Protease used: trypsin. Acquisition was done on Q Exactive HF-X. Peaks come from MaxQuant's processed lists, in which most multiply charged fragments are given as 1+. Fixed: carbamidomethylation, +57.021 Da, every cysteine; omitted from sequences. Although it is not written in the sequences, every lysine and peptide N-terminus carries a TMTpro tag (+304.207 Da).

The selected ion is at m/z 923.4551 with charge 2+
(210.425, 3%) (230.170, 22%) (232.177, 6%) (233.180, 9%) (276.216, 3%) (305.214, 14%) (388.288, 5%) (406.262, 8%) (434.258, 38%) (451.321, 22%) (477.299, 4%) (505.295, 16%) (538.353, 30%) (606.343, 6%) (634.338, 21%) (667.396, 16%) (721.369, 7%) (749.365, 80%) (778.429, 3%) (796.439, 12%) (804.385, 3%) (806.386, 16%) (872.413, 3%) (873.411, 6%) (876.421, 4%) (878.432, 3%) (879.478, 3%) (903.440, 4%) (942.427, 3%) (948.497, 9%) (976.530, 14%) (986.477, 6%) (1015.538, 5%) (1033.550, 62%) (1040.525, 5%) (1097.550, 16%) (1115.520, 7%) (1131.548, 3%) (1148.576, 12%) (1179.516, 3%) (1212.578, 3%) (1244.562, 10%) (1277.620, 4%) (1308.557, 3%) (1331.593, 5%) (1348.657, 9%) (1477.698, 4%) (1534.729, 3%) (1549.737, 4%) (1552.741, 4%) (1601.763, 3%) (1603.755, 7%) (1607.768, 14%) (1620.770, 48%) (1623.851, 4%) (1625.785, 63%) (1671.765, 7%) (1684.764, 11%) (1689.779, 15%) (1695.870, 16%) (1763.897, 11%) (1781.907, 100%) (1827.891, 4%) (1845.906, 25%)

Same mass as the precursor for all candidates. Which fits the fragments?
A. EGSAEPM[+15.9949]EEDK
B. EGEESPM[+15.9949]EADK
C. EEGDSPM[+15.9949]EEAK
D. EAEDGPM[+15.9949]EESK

(D)

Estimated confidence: confident, 98%
Peak annotations:
305.214	cleaved tag
406.262	a1
434.258	b1
451.321	y1
477.299	a2
505.295	b2
538.353	y2
606.343	a3
634.338	b3
667.396	y3
721.369	a4
749.365	b4
778.429	y4-H2O
796.439	y4
806.386	b5
879.478	y5-CH4SO
903.440	b6
976.530	y6-CH4SO
986.477	b7-CH4SO
1033.550	y7-CH4SO
1040.525	y6
1097.550	y7
1115.520	b8-CH4SO
1148.576	y8-CH4SO
1179.516	b8
1212.578	y8
1244.562	b9-CH4SO
1277.620	y9-CH4SO
1308.557	b9
1331.593	b10-CH4SO
1348.657	y10-CH4SO
1845.906	precursor